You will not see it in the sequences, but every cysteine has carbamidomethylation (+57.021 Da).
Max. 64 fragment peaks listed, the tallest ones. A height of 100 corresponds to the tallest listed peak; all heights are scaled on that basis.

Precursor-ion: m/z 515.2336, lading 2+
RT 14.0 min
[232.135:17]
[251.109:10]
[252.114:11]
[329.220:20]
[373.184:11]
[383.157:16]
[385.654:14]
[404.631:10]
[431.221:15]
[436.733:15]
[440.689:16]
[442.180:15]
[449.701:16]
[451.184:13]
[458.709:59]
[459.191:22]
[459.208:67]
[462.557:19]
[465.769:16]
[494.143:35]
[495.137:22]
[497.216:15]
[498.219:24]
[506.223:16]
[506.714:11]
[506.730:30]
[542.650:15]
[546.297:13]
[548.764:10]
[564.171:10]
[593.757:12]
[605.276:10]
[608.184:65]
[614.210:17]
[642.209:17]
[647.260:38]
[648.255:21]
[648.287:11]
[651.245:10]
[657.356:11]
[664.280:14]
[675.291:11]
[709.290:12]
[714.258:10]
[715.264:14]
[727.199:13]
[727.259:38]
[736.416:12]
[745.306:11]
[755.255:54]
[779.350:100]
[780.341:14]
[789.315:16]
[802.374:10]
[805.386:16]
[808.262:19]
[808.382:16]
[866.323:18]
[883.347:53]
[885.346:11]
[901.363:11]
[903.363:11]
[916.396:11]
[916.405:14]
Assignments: y5 at 779.350, y6 +H at 916.405, y6^2 at 458.709, b3 +[Acetyl]-AHY[Phospho] at 494.143, b4 +N at 608.184, b5 +F at 755.255, b6 +K at 883.347, b6^2 at 442.180, b6-NH3 at 866.323, a5 at 727.259, p-H2O^2 at 506.223, p-NH3^2 at 506.714, internal HY[Phospho]N at 495.137, internal HY[Phospho]NF at 642.209, y6^2 13C at 459.208
Putative IDs:
1. [Acetyl]-AHY[Phospho]NFKK: secure, 99%
PTMs: acetylation on the N-terminus and phosphorylation on Y3
Error: +4.4 ppm
Intensity explained: 45%
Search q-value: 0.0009
Protein: GTP-binding protein 4 (GTPBP4, Q9BZE4)
Protein positions: 2-8
Protein's organism: Homo sapiens
Observed mass: 1028.453 Da
Residues the ladder does not order: none

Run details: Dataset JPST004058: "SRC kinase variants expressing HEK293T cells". The sample was prepared from Homo sapiens. Digested with trypsin.